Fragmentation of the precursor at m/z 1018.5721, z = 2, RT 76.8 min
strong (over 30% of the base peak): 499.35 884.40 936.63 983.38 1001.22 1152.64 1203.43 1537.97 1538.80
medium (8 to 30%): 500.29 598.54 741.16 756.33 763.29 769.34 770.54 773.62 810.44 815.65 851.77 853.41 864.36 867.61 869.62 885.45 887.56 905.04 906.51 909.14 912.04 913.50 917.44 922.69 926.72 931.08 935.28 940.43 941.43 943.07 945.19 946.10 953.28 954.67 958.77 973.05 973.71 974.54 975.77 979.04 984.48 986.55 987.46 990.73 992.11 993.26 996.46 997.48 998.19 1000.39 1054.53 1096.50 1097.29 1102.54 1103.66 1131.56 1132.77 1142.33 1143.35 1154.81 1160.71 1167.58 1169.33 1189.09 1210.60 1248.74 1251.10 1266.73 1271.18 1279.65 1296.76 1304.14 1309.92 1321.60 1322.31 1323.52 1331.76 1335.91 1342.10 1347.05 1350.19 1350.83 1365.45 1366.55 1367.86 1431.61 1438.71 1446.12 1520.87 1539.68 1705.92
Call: TAVVEGLAQAIVNGDVPAAIK
Certainty: 0.99
Close rivals: none
Elemental formula: C90H154N24O29; Precursor mass error: -0.8 ppm; Matched intensity: 33%; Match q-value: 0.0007; Neutral mass: 2035.130 Da; Residues whose order the peaks leave open: T1-L7, A8-Q9, G14-D15, P17-A18, A19-K21
Peak assignments:
y(5) 499.35
b(16) 1537.97
b(16) iso1 1538.80
y(10) 983.38
y(9) 884.40
b(12) 1152.64
b(9) 869.62
y(10) iso1 984.48
y(11) 1096.50
b(10) 940.43
y(12) 1167.58
y(14) 1366.55
y(8) 770.54
b(15) 1438.71
b(18) 1705.92
y(9) iso1 885.45
b(13) 1266.73
y(6) 598.54
b(13)-H2O 1248.74
b(10) iso1 941.43

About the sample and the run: The proteins underwent trypsin digestion. The instrument was LTQ Orbitrap Velos, and the fragmentation method was CID. Fragment tolerance: 0.5 m/z.